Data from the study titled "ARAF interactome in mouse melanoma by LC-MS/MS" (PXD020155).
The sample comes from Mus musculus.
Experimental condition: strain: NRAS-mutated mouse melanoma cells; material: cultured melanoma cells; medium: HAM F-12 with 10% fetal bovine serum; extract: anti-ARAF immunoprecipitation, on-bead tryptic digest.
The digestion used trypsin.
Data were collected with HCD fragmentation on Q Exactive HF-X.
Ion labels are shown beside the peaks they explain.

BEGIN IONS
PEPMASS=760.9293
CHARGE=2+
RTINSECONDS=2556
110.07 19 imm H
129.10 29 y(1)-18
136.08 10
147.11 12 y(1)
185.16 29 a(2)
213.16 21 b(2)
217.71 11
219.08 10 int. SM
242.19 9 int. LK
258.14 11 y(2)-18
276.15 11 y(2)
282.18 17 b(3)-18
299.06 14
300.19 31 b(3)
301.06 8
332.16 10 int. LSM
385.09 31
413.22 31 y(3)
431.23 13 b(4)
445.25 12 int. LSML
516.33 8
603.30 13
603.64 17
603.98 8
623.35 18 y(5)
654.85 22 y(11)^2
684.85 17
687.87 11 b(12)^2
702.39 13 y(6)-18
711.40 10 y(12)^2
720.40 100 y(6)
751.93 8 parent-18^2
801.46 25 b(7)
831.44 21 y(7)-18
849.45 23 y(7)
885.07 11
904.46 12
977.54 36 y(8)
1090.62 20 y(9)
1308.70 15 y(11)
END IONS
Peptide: VLSMLKEPPLHEK
Assignment confidence: 99%
Not ruled out: none in contention
Mods: none | Elemental formula: C69H117N17O19S | Calculated mass: 1519.8432 Da | Intensity explained: 78% | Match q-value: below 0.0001 | Protein: E3 ubiquitin-protein ligase MYCBP2 (Mycbp2, Q7TPH6) | Position in protein: 3192-3204 | Species: Mus musculus | Measured neutral mass: 1519.844 Da